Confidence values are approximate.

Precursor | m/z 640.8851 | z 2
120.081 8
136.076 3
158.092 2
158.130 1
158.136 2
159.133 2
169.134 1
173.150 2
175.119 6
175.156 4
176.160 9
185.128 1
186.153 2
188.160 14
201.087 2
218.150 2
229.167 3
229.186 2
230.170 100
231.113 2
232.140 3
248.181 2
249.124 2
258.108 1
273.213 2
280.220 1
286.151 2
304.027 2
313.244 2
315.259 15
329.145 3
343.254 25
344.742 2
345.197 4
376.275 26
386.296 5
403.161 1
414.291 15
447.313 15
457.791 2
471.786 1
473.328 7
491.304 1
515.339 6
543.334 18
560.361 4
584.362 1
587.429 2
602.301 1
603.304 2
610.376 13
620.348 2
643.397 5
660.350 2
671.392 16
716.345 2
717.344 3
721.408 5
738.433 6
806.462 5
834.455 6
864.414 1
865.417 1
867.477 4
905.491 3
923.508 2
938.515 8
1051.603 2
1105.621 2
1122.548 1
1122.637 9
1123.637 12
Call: [+229.1629]-LAEQYAK[+229.1629]
Posterior probability: 99%
Explained intensity: 68%
Backbone bonds with an ion: 6 of 6
Protein match: Ornithine transcarbamylase, mitochondrial (Otc, P11725)
Position in protein: 232-238
Observed mass: 1279.756 Da
Residues the ladder does not order: none
Ion assignments: 136.076 (Y immonium), 201.087 (internal-AE), 230.170 (intact tag), 258.108 (internal-EQ), 315.259 (a1), 329.145 (internal-AEQ), 343.254 (b1), 376.275 (y1), 386.296 (a2), 414.291 (b2), 447.313 (y2), 515.339 (a3), 543.334 (b3), 610.376 (y3), 643.397 (a4), 671.392 (b4), 721.408 (y4-NH3), 738.433 (y4), 806.462 (a5), 834.455 (b5), 867.477 (y5), 905.491 (b6), 938.515 (y6)

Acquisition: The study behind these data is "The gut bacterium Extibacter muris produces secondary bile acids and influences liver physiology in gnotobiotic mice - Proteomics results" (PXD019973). Sample from Mus musculus. Mice were colonized from birth with the minimal microbiota Oligo-MM with or without Extibacter muris and fed a low-fat or high-fat diet for eight weeks. Liver proteomes were measured by TMT-labelled untargeted proteomics to assess the effect of E. muris colonization. Sample conditions: material: liver. The proteins had been digested by trypsin. Instrument: Q Exactive HF.